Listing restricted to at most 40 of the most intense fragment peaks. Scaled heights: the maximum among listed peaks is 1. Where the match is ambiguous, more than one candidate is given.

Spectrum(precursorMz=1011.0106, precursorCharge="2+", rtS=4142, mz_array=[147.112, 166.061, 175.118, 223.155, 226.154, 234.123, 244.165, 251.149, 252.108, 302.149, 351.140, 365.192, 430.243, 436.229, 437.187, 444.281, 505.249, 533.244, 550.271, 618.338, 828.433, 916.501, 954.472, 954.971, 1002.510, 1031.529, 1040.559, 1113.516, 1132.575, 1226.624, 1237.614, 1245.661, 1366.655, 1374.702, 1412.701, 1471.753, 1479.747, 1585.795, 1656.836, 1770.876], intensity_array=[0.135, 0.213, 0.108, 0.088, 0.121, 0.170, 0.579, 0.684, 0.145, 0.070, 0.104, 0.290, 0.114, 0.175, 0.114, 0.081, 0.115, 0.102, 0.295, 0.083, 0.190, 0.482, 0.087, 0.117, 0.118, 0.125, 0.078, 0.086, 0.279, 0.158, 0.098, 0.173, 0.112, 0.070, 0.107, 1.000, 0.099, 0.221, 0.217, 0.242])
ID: IHNANPELTDGQIQAMLR (prob. 0.90)
Modifications: none | Theoretical neutral mass: 2020.0160 Da | Matched intensity: 65% | Bond coverage: 12 of 17 | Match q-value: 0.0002 | Protein match: Acetyl-CoA carboxylase 1 (Acaca, Q5SWU9) | Organism: Mus musculus
Peak identities: {"175.118": "y1", "618.338": "y5", "916.501": "y8", "1031.529": "y9", "1132.575": "y10", "1245.661": "y11", "1374.702": "y12", "1471.753": "y13", "1585.795": "y14", "1656.836": "y15", "1770.876": "y16", "954.472": "y17++", "251.149": "b2", "365.192": "b3", "436.229": "b4", "550.271": "b5", "533.244": "b5-NH3", "223.155": "a2", "252.108": "int(HN)", "437.187": "int(HNAN)", "954.971": "y17++ iso1"}

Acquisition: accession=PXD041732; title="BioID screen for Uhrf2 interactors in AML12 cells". The analysed material came from Mus musculus. Sample conditions: strain: AML12; material: hepatocyte cell line cells; genotype: doxycycline-inducible Uhrf2-BioID; treatment: doxycycline + MG-132; dose: doxycycline 10 ug/ml, MG-132 5 uM; medium: DMEM, 10% FBS, 1% penicillin/streptomycin, 50 uM biotin; extract: streptavidin pull-down of biotinylated proteins. Proteins were digested with trypsin. Instrument for these spectra: Q Exactive HF.